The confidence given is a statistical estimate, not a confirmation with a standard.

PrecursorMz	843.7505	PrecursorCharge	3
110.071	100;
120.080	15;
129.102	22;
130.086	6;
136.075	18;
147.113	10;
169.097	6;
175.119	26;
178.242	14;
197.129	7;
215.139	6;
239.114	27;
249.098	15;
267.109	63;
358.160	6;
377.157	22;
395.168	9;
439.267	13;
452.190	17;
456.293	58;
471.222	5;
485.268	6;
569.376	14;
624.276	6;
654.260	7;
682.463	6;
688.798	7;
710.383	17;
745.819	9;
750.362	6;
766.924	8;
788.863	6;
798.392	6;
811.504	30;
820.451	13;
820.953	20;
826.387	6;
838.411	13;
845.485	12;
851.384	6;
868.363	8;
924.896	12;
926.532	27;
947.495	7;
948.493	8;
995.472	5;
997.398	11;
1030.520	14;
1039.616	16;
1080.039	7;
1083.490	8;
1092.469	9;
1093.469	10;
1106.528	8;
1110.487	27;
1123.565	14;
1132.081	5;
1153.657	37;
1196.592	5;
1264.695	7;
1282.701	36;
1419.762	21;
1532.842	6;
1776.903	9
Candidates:
1. HEQGW[+15.9949]VDELHENLDELIPAIR [90%]
PTMs: oxidation on W5
Chemical formula: C111H169N31O37
Calculated mass: 2528.2296 Da
Matched intensity: 74%
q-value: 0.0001
Source protein: Urocanate hydratase (hutU, A0A2A6EE48)
Position in protein: 280-300
Neutral mass: 2528.230 Da
Order not shown by the fragments: P18-I20
Ions assigned:
mz,ion
110.07,imm. H
169.10,internal-PA
175.12,y_1
239.11,a_2
249.10,b_2-H2O
267.11,b_2
358.16,internal-DEL
377.16,b_3-H2O
395.17,b_3
439.27,y_4-NH3
452.19,b_4
456.29,y_4
569.38,y_5
624.28,b_10(2+)
654.26,b_5
682.46,y_6
688.80,b_11(2+)
710.38,y_12(2+)
745.82,b_12(2+)
766.92,y_13(2+)
811.50,y_7
868.36,b_7
926.53,y_8
997.40,b_8
1030.52,y_17-H2O(2+)
1039.62,y_9
1092.47,b_9-H2O
1093.47,b_9-NH3
1110.49,b_9
1123.57,y_19-NH3(2+)
1132.08,y_19(2+)
1153.66,y_10
1196.59,y_20(2+)
1264.70,y_11-H2O
1282.70,y_11
1419.76,y_12
1532.84,y_13
1776.90,y_15

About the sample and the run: Sample source (organism): Prevotella intermedia ATCC 25611 = DSM 20706. The sample: strain: ATCC 25611; medium: brain-heart infusion and tryptic soy broth with hemin, vitamin K and cysteine; time: 24 h growth. For digestion, trypsin was used. Instrument of acquisition: Orbitrap Fusion Lumos.